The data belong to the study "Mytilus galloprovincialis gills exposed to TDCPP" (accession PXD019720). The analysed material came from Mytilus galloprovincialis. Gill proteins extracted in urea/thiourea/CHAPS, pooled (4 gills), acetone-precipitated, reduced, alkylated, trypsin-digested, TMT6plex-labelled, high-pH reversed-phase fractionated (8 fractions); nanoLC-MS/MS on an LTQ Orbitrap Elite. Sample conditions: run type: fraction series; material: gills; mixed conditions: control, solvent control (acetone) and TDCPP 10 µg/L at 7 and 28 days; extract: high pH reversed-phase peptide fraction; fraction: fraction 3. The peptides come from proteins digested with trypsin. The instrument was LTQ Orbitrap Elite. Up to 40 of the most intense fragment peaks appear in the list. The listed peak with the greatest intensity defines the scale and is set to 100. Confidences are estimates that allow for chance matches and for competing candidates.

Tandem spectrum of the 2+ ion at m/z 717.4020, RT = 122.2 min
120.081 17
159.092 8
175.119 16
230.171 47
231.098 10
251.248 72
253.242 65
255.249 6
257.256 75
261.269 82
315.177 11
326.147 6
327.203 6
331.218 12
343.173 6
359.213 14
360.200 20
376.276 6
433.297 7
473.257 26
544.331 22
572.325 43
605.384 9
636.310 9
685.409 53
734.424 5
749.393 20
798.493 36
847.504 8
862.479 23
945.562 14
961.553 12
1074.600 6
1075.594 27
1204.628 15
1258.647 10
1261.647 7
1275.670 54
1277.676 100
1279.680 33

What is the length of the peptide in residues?
The peptide has 10 residues.

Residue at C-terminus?
R, arginine.

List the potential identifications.
[TMT6plex]-ENVILFEQGR
Confidence: 0.99

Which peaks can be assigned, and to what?
b4 (685.41), cleaved tag (230.17), b3 (572.33), b5 (798.49), y9 (1075.59), b2 (473.26), y7 (862.48), a3 (544.33), y6 (749.39), y3 (360.20), immonium F (120.08), y1 (175.12), b1 (359.21), b6 (945.56), y8 (961.55), a1 (331.22), y5 (636.31), y3-NH3 (343.17), b7 (1074.60), int(NVI) (327.20)

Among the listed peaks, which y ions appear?
y1, y3, y5, y6, y7, y8 and y9.

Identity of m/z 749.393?
The peak at m/z 749.393 belongs to y6, i.e. the last 6 residues (LFEQGR), charge 1+.